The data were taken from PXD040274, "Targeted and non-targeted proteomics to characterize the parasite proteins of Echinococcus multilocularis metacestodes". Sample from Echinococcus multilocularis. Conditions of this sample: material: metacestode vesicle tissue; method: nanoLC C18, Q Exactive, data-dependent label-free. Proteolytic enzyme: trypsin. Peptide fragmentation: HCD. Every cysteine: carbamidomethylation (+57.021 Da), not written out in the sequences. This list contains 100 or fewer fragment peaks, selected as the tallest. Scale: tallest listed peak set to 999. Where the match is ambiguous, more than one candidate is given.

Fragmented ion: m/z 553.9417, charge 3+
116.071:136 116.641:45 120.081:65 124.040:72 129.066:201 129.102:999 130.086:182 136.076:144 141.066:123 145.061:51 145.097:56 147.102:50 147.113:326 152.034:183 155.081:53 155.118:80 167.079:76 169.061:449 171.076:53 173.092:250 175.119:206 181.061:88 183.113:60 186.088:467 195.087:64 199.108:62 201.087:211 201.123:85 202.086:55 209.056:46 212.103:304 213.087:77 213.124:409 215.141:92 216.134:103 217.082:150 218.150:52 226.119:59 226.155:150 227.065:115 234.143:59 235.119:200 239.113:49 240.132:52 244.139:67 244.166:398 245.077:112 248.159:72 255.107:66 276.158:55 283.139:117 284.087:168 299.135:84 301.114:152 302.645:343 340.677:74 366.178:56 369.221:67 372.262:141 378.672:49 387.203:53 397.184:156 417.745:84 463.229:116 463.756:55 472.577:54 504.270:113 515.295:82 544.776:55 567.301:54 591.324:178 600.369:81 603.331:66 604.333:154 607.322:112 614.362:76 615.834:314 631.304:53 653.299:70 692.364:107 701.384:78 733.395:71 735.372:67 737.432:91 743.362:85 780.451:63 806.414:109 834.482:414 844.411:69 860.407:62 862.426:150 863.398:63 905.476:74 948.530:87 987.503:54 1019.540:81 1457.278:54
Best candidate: GQDEPNANPHLDKPK (confidence 99%)
Mods: none | Chemical formula: C70H110N22O25 | Monoisotopic mass: 1658.8012 Da | Share of listed intensity explained: 43% | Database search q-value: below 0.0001 | Species: Echinococcus multilocularis | Measured neutral mass: 1658.803 Da | Order taken from the database: G1-Q2, N6-A7, L11-D12
Fragment ions:
ion	m/z
y(1)-H2O	129.102
y(1)-NH3	130.086
y(1)	147.113
b(2)-NH3	169.061
b(2)	186.088
y(2)-H2O	226.155
y(2)	244.166
PNA internal	283.139
b(3)-NH3	284.087
b(3)	301.114
HLD internal	366.178
y(6)++	369.221
y(3)	372.262
PNAN internal	397.184
y(7)++	417.745
PHLD internal	463.229
y(10)++	567.301
PHLDK internal	591.324
y(5)	600.369
y(11)-NH3++	607.322
y(11)++	615.834
y(6)	737.432
y(7)	834.482
y(8)	948.530